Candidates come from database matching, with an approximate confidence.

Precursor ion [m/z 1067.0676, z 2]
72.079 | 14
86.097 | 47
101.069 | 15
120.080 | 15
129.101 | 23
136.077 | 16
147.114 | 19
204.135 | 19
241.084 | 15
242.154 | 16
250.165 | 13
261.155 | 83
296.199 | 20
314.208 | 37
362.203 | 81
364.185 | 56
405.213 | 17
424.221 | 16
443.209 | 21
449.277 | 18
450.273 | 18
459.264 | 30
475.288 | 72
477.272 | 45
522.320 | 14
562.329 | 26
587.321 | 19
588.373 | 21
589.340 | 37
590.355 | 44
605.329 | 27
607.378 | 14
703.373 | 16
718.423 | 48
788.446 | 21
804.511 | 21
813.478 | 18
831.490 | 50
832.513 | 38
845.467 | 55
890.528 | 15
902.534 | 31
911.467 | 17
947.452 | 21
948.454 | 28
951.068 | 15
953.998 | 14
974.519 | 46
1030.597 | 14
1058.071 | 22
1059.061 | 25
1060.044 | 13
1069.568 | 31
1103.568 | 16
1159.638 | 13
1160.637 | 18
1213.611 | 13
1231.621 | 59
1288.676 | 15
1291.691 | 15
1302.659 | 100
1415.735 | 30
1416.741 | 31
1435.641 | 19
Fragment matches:
* 147.114 = y1
* 204.135 = y2
* 261.155 = y3
* 362.203 = y4
* 475.288 = y5
* 588.373 = y6
* 788.446 = y8
* 845.467 = y9
* 974.519 = y10
* 1103.568 = y11
* 1231.621 = y12
* 1302.659 = y13
* 1415.735 = y14
* 953.998 = y18^2
* 314.208 = b3
* 477.272 = b4
* 590.355 = b5
* 718.423 = b6
* 831.490 = b7
* 902.534 = b8
* 1030.597 = b9
* 1159.638 = b10
* 1288.676 = b11
* 1416.741 = b13
* 129.101 = y1-H2O
* 1213.611 = y12-H2O
* 296.199 = b3-H2O
* 459.264 = b4-H2O
* 813.478 = b7-H2O
* 449.277 = a4
* 1058.071 = precursor-H2O^2
* 364.185 = internal-LSY
* 405.213 = internal-YLQ
* 86.097 = L/I immonium
* 136.077 = Y immonium
* 1160.637 = b10 iso1
Best match: ILSYLQIAQEEGAELLTGGK
Conf.: 0.99
Modified residues: none; Explained intensity: 69%; Bonds covered: 18 of 19; From protein: Aldehyde dehydrogenase (aldB-I, Q88QE9); Species: Pseudomonas putida; Measured neutral mass: 2132.121 Da; Residues whose order the peaks leave open: none

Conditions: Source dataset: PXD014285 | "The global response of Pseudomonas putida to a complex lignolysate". This sample is of Pseudomonas putida KT2440 origin. Conditions of this sample: strain: KT2440; material: cell pellet; time: 10 hours. Enzyme used for proteolysis: trypsin. Tandem mass spectra were obtained on 6550 iFunnel Q-TOF LC/MS.